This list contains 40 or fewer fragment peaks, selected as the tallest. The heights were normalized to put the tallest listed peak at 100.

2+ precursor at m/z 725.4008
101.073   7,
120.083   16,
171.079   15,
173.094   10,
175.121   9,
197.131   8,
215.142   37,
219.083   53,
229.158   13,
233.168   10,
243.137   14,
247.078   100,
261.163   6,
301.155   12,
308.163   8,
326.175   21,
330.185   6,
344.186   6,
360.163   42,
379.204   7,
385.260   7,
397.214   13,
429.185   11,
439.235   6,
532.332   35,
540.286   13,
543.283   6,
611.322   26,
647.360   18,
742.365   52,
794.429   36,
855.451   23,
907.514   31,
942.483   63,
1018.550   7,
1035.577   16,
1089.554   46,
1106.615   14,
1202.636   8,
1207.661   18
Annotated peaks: 229.158 y2, 385.260 y3, 532.332 y4, 647.360 y5, 794.429 y6, 907.514 y7, 1035.577 y8, 1106.615 y9, 1207.661 y10, 243.137 b2, 344.186 b3, 543.283 b5, 611.322 b10++, 1018.550 y8-NH3, 326.175 b3-H2O, 397.214 b4-H2O, 215.142 a2, 173.094 int(TA), 233.168 int(LF-CO), 261.163 int(LF), 301.155 int(TAQ), 101.073 imm Q, 120.083 imm F
Best candidate: EITAQLFDFRPL
Estimated confidence: 99%
Runners-up: none found
PTMs: none | Precursor error: +14.3 ppm | Bonds covered: 9 of 11 | Precursor neutral mass: 1448.787 Da | Specificity: one end was not made by the enzyme | Residues the ladder does not order: E1-I2, P11-L12

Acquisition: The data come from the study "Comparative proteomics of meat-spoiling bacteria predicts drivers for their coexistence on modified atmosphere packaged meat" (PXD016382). Digest: trypsin. Tandem mass spectra were obtained on Q Exactive HF-X by means of HCD fragmentation.